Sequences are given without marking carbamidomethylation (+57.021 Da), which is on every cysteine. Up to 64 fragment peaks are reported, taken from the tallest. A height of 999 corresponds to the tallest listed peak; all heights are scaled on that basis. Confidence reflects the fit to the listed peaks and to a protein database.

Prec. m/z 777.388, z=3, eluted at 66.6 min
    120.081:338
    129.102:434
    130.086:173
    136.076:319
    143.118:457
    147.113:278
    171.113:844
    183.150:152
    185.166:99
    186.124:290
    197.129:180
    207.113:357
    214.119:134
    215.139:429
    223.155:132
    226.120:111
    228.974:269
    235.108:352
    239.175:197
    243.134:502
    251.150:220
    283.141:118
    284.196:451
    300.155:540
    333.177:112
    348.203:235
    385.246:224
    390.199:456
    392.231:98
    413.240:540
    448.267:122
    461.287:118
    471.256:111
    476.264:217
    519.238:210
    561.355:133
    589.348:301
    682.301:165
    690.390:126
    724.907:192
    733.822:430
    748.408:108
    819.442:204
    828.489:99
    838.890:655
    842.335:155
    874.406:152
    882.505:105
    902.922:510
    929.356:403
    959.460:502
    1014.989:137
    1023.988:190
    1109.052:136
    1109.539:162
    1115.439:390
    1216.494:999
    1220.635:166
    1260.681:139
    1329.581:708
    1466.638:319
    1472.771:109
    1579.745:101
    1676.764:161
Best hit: LGLEIGAPLHLTWSCYEGGEK
ID confidence: near certain
Competing matches: nothing close
Molecular formula: C105H160N26O32S
Theoretical neutral mass: 2329.1413 Da
Backbone bonds with an ion: 17 of 20
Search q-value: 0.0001
Measured neutral mass: 2329.142 Da
Residues whose order the peaks leave open: L1-G2, P8-L9, G19-E20
Annotation: y1-H2O (129.102); y1-NH3 (130.086); immonium Y (136.076); a2 (143.118); y1 (147.113); b2 (171.113); int. LT-H2O (197.129); int. LT (215.139); int. LH-CO (223.155); int. GAP (226.120); int. LE (243.134); int. LH (251.150); b3 (284.196); int. GLE (300.155); y3 (333.177); int. PLH (348.203); a4 (385.246); y4 (390.199); b4 (413.240); int. PLHL (461.287); y5 (519.238); y6 (682.301); y12++ (733.822); y14++ (838.890); y7 (842.335); y15++ (874.406); y16++ (902.922); y8 (929.356); y17++ (959.460); y18-H2O++ (1014.989); y18++ (1023.988); y9 (1115.439); y10 (1216.494); y11 (1329.581); y12 (1466.638); y14 (1676.764)

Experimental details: Recorded for this sample: organism: Metallosphaera javensis; material: whole cells; treatment: none (host monoculture). The digestion used trypsin. The measurements used Orbitrap Exploris 480 as the mass spectrometer and HCD for fragmentation.